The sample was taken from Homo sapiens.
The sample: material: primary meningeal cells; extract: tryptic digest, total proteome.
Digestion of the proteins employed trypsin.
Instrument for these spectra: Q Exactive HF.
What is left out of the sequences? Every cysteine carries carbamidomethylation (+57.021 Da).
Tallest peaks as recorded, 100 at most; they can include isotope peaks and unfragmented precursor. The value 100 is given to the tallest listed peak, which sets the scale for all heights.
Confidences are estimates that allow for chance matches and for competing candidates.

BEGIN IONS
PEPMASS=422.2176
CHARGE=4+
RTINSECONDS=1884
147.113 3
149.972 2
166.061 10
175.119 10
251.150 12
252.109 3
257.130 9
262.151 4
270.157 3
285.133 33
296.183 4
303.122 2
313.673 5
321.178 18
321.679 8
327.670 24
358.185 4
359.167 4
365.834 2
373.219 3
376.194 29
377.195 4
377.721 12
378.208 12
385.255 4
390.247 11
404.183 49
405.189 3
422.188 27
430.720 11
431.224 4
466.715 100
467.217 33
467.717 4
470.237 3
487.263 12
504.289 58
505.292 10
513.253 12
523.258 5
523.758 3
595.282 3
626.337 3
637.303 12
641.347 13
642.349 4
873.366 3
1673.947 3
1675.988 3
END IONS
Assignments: y1 = 147.113 | int(IH) = 251.150 | int(HN) = 252.109 | b4++ = 270.157 | b2-NH3 = 296.183 | y5++ = 321.178 | y5++ iso1 = 321.679 | b5++ = 327.670 | int(NSR) = 358.185 | y3-NH3 = 373.219 | y6++ = 377.721 | y3 = 390.247 | b7++ = 466.715 | b7++ iso1 = 467.217 | b7++ iso2 = 467.717 | y4-NH3 = 487.263 | y4 = 504.289 | y4 iso1 = 505.292 | b8++ = 523.258 | b8++ iso1 = 523.758 | b5-NH3 = 637.303 | y5 = 641.347 | y5 iso1 = 642.349
Putative IDs:
1) RRPEDYDIHNSRK	99%
Mods: none | Molecular formula: C70H112N26O23 | Monoisotopic mass: 1684.8394 Da | Matched intensity: 59% | From protein: YTH domain-containing protein 1 (YTHDC1, Q96MU7) | Order taken from the database: R1-E4, Y6-D7, S11-R12